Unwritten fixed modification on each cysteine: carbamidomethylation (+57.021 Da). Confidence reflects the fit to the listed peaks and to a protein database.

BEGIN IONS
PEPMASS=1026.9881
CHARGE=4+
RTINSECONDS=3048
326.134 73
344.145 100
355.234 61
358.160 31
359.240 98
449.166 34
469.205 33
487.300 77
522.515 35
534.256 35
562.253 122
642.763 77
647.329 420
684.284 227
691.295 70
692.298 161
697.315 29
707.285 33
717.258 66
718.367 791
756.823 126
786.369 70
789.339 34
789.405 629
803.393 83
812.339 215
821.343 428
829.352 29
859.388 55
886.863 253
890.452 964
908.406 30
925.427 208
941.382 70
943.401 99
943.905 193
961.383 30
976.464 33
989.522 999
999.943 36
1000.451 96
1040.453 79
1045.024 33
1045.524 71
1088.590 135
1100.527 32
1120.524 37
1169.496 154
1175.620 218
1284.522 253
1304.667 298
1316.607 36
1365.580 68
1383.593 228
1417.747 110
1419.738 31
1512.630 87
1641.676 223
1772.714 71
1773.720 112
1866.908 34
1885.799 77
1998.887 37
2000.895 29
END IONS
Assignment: EVDPNEQLDEDVEEMLLQIADDFIESVVTAACQLAR (confident)
Elemental formula: C174H278N44O66S2; From protein: Transcription initiation factor TFIID subunit 12 (TAF12, Q16514); Neutral mass: 4103.923 Da
Fragment matches: b3-18 at 326.13 | b3 at 344.15 | int LLQ at 355.23 | int LDE at 358.16 | y3 at 359.24 | int ADDF at 449.17 | int PNEQ at 469.21 | y4 at 487.30 | y5 at 647.33 | b6 at 684.28 | int PNEQLD at 697.32 | y6 at 718.37 | y7 at 789.41 | b7 at 812.34 | y8 at 890.45 | b8-17 at 908.41 | b8 at 925.43 | y9 at 989.52 | b9 at 1040.45 | y19-18(2+) at 1045.02 | y19-17(2+) at 1045.52 | y10 at 1088.59 | b10 at 1169.50 | y11 at 1175.62 | b11 at 1284.52 | y12 at 1304.67 | b12-18 at 1365.58 | b12 at 1383.59 | y13 at 1417.75 | b13 at 1512.63 | b14 at 1641.68 | b15 at 1772.71 | b15 isotope at 1773.72 | b16 at 1885.80 | b17 at 1998.89

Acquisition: Sample origin: Homo sapiens. Experimental condition: strain: HEK293T; material: cells; treatment: MAGED2 R446C bait; genotype: MAGED2 R446C. Protein digestion was performed with trypsin. Spectra were acquired by HCD fragmentation.